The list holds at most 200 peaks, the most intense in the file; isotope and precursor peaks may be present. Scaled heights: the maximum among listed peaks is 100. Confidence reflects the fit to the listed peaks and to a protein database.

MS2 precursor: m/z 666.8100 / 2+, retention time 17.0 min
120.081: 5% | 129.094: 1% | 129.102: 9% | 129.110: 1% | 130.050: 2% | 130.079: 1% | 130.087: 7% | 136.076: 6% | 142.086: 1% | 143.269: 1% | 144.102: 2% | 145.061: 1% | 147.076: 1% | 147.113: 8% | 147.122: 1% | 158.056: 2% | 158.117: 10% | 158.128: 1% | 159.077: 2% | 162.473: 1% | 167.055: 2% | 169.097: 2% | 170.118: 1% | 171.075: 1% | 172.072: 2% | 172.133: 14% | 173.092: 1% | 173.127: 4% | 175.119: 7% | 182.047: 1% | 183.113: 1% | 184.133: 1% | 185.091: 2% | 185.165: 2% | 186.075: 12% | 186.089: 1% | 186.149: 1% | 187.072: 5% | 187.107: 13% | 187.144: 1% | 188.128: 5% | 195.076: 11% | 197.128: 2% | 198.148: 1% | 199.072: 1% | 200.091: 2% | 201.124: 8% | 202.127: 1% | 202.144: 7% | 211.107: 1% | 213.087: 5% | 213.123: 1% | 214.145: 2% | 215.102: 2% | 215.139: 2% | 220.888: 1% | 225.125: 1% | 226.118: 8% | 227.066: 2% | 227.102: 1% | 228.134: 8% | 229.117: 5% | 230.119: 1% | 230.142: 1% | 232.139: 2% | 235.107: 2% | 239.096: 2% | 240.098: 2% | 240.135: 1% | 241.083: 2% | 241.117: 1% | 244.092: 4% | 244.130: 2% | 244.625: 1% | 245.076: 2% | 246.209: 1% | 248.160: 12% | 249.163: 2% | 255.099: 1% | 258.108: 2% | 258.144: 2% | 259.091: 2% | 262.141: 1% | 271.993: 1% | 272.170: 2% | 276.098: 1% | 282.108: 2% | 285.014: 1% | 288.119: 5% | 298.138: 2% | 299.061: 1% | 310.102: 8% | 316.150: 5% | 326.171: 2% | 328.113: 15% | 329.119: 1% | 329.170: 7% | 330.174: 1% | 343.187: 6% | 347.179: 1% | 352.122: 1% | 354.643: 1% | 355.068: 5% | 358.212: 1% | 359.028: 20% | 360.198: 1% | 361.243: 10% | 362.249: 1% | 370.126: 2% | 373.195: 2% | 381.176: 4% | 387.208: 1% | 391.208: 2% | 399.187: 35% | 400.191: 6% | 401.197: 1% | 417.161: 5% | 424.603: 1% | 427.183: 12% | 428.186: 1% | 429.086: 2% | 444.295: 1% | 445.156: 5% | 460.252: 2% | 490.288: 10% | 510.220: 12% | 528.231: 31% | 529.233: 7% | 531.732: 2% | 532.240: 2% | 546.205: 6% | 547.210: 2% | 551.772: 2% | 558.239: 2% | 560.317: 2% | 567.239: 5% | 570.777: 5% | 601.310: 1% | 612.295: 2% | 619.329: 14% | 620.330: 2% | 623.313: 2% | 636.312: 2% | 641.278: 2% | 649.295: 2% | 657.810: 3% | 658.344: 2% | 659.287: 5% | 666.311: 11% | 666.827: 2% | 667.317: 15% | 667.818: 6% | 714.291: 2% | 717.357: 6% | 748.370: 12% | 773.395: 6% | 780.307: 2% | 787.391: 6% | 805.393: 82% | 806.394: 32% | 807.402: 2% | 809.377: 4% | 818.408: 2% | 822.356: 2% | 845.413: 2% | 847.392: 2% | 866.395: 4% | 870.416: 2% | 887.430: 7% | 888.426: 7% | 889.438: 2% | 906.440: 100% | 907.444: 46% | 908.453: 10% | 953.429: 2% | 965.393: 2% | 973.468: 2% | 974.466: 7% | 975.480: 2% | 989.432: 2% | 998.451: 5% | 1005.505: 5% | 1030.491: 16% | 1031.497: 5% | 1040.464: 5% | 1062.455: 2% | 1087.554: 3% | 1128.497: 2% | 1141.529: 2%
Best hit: (-17.03)-QTDVTGEEELTK
Confidence: 0.99
Molecular formula: C55H89N13O25
Calculated monoisotopic mass: 1331.6093 Da
Mass error: -2.9 ppm
Share of listed intensity explained: 60%
Backbone bonds with an ion: 10 of 11
Protein match: Mediator of DNA damage checkpoint protein 1 (MDC1, Q14676)
Position in protein: 843-854
Order taken from the database: Q1-T2
Matched peaks: 906.440 [y8], 805.393 [y7], 907.444 [y8 iso1], 399.187 [a4], 806.394 [y7 iso1], 528.231 [b5], 328.113 [b3], 619.329 [y5], 187.107 [internal DV-CO], 510.220 [b5-H2O], 248.160 [y2], 427.183 [b4], 748.370 [y6], 195.076 [b2-H2O], 361.243 [y3], 908.453 [y8 iso2], 490.288 [y4], 129.102 [y1-H2O], 310.102 [b3-H2O], 201.124 [internal VT], 147.113 [y1], 130.087 [y1-NH3], 529.233 [b5 iso1], 787.391 [y7-H2O], 400.191 [a4 iso1], 187.072 [internal GE], 567.239 [b6-H2O], 213.087 [b2], 316.150 [internal TDV], 445.156 [internal GEEE], 288.119 [internal TGE], 1005.505 [y9], 417.161 [internal TGEE], 173.127 [internal VT-CO], 657.810 [precursor-H2O++], 620.330 [y5 iso1], 215.139 [internal LT], 259.091 [internal EE], 241.083 [internal EE-H2O], 215.102 [internal DV], 298.138 [internal TDV-H2O], 807.402 [y7 iso2], 185.091 [a2], 714.291 [b7], 258.144 [internal VTG], 551.772 [y10-H2O++], 197.128 [internal LT-H2O], 249.163 [y2 iso1], 159.077 [internal TG], 362.249 [y3 iso1], 329.119 [b3 iso1], 428.186 [b4 iso1], 401.197 [a4 iso2], 240.135 [internal VTG-H2O], 183.113 [internal VT-H2O], 187.144 [internal LT-CO], 202.127 [internal VT iso1]

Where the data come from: The biological material was derived from Homo sapiens. The sample: run type: fraction series; strain: HEK293; material: cells; fraction: 03. Proteins were digested with trypsin. Ions fragmented via HCD.